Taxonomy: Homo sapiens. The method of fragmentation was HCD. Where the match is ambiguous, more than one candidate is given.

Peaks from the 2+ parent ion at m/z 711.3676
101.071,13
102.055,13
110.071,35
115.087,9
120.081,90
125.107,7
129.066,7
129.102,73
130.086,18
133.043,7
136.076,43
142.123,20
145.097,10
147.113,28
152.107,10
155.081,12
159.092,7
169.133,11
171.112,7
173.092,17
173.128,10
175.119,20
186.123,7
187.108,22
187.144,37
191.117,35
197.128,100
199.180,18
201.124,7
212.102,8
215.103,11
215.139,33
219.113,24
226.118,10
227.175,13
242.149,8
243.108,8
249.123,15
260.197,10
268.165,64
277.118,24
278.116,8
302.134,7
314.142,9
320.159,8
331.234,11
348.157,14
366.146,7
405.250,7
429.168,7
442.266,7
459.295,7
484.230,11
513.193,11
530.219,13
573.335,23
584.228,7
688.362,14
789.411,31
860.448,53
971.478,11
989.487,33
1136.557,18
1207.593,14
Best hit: LTAFEATDNQAIK
Match probability: 99%
Modified residues: none; Formula: C62H100N16O22; Calculated monoisotopic mass: 1420.7198 Da; Bonds covered: 11 of 12; Organism: Homo sapiens; Stretches of unproven order: L1-T2
Matched peaks:
101.071: immonium Q
102.055: immonium E
120.081: immonium F
129.102: y1-H2O
130.086: y1-NH3
145.097: TA-CO internal
147.113: y1
155.081: TA-H2O internal
173.092: TA internal
187.144: a2
191.117: AF-CO internal
197.128: b2-H2O
215.139: b2
219.113: AF internal
243.108: NQ internal
249.123: FE-CO internal
260.197: y2
268.165: b3-H2O
277.118: FE internal
302.134: EAT internal
320.159: TAF internal
331.234: y3
348.157: AFE internal
442.266: y4-NH3
459.295: y4
573.335: y5
688.362: y6
789.411: y7
860.448: y8
971.478: y9-H2O
989.487: y9
1136.557: y10
1207.593: y11